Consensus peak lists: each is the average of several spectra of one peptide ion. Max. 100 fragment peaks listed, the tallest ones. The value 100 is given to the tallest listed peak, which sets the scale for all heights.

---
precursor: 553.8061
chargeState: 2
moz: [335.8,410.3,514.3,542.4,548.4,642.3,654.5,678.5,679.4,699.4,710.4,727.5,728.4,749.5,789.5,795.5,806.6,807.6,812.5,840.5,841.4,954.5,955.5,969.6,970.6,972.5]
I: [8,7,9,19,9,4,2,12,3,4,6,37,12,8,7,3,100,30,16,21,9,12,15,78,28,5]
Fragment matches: 678.5 y6 | 749.5 y7 | 806.6 y8 | 969.6 y9 | 542.4 b5 | 335.8 b6^2+ | 727.5 b7 | 548.4 y5-17 | 789.5 y8-17 | 710.4 b7-17 | 514.3 a5 | 642.3 a6 | 699.4 a7 | 679.4 y6 isotope | 728.4 b7 isotope | 807.6 y8 isotope | 970.6 y9 isotope
Putative peptide: HYGALQGL[+6.0201]NK (0.99)
Modified residues: a heavy SILAC label on L8
Explained intensity: 81%
Protein match: 2,3-bisphosphoglycerate-dependent phosphoglycerate mutase (gpmA, P62707)
Protein positions: 91-100
Species: Escherichia coli

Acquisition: This one is from Escherichia coli. Fragmentation technique: HCD. Fragment m/z values are accurate only to about 0.5.